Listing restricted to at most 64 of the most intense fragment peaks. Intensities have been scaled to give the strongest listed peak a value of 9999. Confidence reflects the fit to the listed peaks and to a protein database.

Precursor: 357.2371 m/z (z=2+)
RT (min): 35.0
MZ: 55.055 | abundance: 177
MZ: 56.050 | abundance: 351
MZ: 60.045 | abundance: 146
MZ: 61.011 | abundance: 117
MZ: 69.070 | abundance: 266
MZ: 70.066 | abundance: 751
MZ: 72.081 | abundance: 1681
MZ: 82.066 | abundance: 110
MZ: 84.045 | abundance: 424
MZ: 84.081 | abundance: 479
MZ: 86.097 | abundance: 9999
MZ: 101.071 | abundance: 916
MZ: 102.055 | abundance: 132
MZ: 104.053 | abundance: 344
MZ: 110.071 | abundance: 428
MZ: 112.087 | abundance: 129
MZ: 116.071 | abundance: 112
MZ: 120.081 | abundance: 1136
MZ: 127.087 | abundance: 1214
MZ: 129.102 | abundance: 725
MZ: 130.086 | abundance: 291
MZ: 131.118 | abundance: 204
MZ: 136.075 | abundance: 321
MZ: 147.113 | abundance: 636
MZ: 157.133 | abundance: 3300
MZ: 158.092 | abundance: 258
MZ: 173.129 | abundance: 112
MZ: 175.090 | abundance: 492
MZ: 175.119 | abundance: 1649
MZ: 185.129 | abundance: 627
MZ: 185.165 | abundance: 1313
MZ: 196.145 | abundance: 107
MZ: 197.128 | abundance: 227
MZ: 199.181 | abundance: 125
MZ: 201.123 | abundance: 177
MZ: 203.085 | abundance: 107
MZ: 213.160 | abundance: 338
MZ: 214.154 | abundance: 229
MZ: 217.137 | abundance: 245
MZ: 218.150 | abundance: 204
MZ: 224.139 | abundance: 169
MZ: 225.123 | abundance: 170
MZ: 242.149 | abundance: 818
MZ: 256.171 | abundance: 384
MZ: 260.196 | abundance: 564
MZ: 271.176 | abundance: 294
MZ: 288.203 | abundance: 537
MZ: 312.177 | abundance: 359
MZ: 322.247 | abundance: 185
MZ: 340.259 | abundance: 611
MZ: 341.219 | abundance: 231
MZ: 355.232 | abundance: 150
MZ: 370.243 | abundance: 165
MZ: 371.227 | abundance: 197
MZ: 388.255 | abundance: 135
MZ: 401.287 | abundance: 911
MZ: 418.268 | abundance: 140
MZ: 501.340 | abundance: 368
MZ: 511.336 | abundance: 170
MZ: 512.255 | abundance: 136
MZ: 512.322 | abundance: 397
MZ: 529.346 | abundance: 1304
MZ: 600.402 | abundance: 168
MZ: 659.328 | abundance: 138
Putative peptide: IAGALLR (0.55); ALGALLR (0.05); something unlisted (0.40)
Neutral mass: 712.460 Da
Matched peaks, taking the likeliest candidate: 86.097 imm L/I, 157.133 a2, 175.119 y1, 529.346 y5, 401.287 y3, 242.149 b3, 185.129 b2, 288.203 y2, 512.322 y5-NH3, 271.176 y2-NH3, 158.092 y1-NH3, 214.154 a3, 224.139 b3-H2O, 355.232 internal-GALL, 112.087 imm R-NH3

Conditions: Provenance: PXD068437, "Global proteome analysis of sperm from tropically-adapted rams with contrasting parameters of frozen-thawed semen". Sample source (organism): Ovis aries. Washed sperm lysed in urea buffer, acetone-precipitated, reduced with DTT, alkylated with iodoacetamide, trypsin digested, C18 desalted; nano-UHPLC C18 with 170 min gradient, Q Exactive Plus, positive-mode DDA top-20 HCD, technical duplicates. The sample: strain: hair sheep. Digest: trypsin. The data come from Q Exactive Plus.